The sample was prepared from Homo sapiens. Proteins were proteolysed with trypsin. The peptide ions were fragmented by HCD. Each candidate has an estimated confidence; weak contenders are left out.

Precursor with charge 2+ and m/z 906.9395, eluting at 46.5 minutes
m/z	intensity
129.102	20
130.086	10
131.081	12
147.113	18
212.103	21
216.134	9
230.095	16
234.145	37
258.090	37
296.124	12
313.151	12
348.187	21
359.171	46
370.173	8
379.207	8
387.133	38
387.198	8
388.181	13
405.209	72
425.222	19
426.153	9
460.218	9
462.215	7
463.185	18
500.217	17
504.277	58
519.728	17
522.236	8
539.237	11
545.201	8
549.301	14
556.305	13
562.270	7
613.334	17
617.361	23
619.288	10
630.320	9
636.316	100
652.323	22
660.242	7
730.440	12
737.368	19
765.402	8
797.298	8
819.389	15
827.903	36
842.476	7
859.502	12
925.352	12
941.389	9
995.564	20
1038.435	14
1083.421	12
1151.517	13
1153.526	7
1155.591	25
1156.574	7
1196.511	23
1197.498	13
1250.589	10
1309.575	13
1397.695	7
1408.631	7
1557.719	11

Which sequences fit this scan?
ASPC(cam)ELC(cam)HQLIVGNSK (secure)

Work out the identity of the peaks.
y4 (405.209), y5 (504.277), internal PC(cam)E (387.133), y2 (234.145), y14++ (827.903), y10 (1155.591), y6 (617.361), b10 (1196.511), y3 (348.187), y9 (995.564), y1-H2O (129.102), y1 (147.113), internal PC(cam)EL (500.217), y14-NH3++ (819.389), y4-NH3 (388.181), y7 (730.440), a2 (131.081), internal LC(cam)HQ (539.237), y1-NH3 (130.086), y2-H2O (216.134), internal C(cam)HQ (426.153), b5 (545.201), y4-H2O (387.198), internal HQL (379.207), internal PC(cam)ELC(cam) (660.242)

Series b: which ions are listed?
b5 and b10.

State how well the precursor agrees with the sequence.
Calculation gives m/z 906.9402, hence an error of -0.8 ppm.